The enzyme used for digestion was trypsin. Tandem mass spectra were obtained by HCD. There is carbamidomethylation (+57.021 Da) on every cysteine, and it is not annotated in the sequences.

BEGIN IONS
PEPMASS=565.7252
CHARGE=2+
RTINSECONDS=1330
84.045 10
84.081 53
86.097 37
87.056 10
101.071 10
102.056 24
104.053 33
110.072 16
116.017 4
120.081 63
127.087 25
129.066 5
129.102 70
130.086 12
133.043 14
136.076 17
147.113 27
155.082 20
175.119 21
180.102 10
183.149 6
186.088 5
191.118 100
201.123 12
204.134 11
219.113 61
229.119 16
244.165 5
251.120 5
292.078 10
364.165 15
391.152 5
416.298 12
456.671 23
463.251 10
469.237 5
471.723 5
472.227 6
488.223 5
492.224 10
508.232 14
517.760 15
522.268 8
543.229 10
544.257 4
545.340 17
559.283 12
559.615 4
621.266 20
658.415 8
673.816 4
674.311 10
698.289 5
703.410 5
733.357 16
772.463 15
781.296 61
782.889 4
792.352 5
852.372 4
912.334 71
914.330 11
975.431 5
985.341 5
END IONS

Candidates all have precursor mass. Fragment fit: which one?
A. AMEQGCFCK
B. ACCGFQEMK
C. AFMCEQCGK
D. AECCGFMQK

C

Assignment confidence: secure
Peak labels: y1+ at 147.113; y2+ at 204.134; y3+ at 364.165; y4+ at 492.224; y5+ at 621.266; y6+ at 781.296; y6++ at 391.152; y7+ at 912.334; y7++ at 456.671; b2+ at 219.113; y1-H2O+ at 129.102; y1-NH3+ at 130.086; a2+ at 191.118; internal MC at 292.078; Imm-E-H2O at 84.045; Imm-K-NH3 at 84.081; Imm-Q at 101.071; Imm-E at 102.056; Imm-M at 104.053; Imm-F at 120.081; Imm-C(cam) at 133.043